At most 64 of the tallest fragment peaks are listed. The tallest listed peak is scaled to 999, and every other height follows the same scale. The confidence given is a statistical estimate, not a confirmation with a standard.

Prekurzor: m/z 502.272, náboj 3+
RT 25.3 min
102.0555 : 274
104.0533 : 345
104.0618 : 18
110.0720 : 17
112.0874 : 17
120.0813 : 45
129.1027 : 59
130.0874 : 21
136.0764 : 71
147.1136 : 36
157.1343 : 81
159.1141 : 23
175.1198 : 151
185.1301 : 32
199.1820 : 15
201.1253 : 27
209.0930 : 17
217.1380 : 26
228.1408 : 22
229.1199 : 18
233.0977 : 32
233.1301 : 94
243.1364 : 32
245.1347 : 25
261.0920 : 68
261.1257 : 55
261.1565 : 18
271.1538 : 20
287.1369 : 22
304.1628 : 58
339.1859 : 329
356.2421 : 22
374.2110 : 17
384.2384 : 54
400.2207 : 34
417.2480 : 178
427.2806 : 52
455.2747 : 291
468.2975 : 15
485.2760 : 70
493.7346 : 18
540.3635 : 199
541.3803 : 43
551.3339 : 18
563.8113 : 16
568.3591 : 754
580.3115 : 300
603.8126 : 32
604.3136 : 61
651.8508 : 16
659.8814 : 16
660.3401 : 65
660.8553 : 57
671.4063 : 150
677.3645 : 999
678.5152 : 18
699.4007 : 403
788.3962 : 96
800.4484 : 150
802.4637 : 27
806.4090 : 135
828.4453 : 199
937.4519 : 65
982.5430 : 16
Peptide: RNLALMEPYLER - 99%
Share of listed intensity explained: 89%; Cleavages seen: 10 of 11; Protein match: 4Fe-4S ferredoxin, iron-sulphur binding, conserved site (DEACI_1303, A0A8S0X498); Taxon: Acididesulfobacillus acetoxydans
Ion assignments: 102.0555 -> immonium E; 104.0533 -> immonium M; 112.0874 -> immonium R-NH3; 136.0764 -> immonium Y; 157.1343 -> int LA-CO; 175.1198 -> y1+; 185.1301 -> int LA; 217.1380 -> int LM-CO; 228.1408 -> b4++; 233.0977 -> int ME-CO; 233.1301 -> int PY-CO; 243.1364 -> int LE; 245.1347 -> int LM; 261.0920 -> int ME; 261.1257 -> int PY; 271.1538 -> b2+; 287.1369 -> y2-NH3+; 304.1628 -> y2+; 339.1859 -> y5++; 356.2421 -> a3+; 374.2110 -> int PYL; 384.2384 -> b3+; 400.2207 -> y3-NH3+; 417.2480 -> y3+; 427.2806 -> a4+; 455.2747 -> b4+; 540.3635 -> a5+; 551.3339 -> b5-NH3+; 568.3591 -> b5+; 580.3115 -> y4+; 660.3401 -> y5-NH3+; 671.4063 -> a6+; 677.3645 -> y5+; 699.4007 -> b6+; 788.3962 -> y6-H2O+; 800.4484 -> a7+; 806.4090 -> y6+; 828.4453 -> b7+; 937.4519 -> y7+

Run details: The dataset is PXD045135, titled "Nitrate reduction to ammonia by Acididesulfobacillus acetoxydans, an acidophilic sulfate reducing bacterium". Sample species: Acididesulfobacillus acetoxydans. Experimental condition: strain: DSM 29876; material: cells; medium: anoxic basal medium with glycerol and yeast extract; time: mid-exponential phase; treatment: nitrate as electron acceptor (20 mM nitrate). Digested with trypsin. Spectra from Orbitrap Exploris 480, fragmentation method HCD.